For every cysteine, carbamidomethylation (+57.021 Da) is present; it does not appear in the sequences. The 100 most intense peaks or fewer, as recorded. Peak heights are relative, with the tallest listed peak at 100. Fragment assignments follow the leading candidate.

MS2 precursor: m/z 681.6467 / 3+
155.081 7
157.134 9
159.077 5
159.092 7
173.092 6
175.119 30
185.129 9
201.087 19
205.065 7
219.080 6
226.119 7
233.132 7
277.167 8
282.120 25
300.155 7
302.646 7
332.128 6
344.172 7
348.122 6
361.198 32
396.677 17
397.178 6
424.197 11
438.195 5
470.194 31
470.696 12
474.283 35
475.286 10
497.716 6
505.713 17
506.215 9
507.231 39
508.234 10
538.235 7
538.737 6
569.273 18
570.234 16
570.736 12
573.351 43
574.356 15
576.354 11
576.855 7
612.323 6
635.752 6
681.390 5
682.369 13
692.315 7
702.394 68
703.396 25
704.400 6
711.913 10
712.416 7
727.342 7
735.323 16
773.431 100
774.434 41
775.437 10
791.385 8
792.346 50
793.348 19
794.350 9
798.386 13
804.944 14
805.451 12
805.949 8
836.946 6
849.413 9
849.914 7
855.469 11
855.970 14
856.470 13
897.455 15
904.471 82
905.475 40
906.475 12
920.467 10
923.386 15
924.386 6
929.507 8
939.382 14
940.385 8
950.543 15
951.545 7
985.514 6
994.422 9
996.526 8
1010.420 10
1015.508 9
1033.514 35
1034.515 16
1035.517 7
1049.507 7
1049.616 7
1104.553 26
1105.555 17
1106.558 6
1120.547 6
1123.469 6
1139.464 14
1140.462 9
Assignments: y1 +R 175.119 | y2 +W 361.198 | y3 +L 474.283 | y4 +V 573.351 | y5 +E 702.394 | y6 +A 773.431 | y7 +M 904.471 | y8 +E 1033.514 | y9 +A 1104.553 | b3 +SGH 282.120 | b6 +PGA 507.231 | b7^2 +P 302.646 | b8 +M 735.323 | b9 +G 792.346 | b9^2 396.677 | b10 +M(+15.99) 939.382 | b10^2 470.194 | b11 +A 1010.420 | b11^2 505.713 | b12 +E 1139.464 | b12^2 570.234 | b13^2 +M 635.752 | y2-17 344.172 | y8-18 1015.508 | int PG 155.081 | int AE-28 173.092 | int AE 201.087 | int GM(+15.99) 205.065 | int M(+15.99)A 219.080 | int PGA 226.119 | int AEV 300.155 | int AEM 332.128 | int M(+15.99)AE 348.122 | imm(W) 159.092 | b9^2 13C 397.178 | b10^2 13C 470.696 | y3 13C 475.286 | b11^2 13C 506.215 | b6 13C 508.234 | b12^2 13C 570.736 | y4 13C 574.356 | y5 13C 703.396 | y5 13C2 704.400 | y6 13C 774.434 | y6 13C2 775.437 | b9 13C 793.348 | b9 13C2 794.350 | y7 13C 905.475 | y7 13C2 906.475 | b10 13C 940.385 | y8 13C 1034.515 | y8 13C2 1035.517 | y9 13C 1105.555 | y9 13C2 1106.558 | b12 13C 1140.462
Likeliest peptide: SGHPGAPMGM(+15.99)AEMAEVLWR
Confidence: 0.99
Other possibilities: none in contention
Matched intensity: 73% | Bonds covered: 14 of 18 | Precursor neutral mass: 2041.918 Da | Order not fixed by the main ion series: S1-H3, P4-A6

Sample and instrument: The sample was taken from Cupriavidus necator H16. Conditions of this sample: strain: H16 (DSM 428); genome: GCA_000009285.2; material: whole cells; setting: chemostat steady state; medium: minimal medium, ammonium limitation (fructose carbon source); dilution rate: 0.25 per hour. Proteins were proteolysed with trypsin. Precursors were fragmented using HCD; instrument: Q Exactive HF.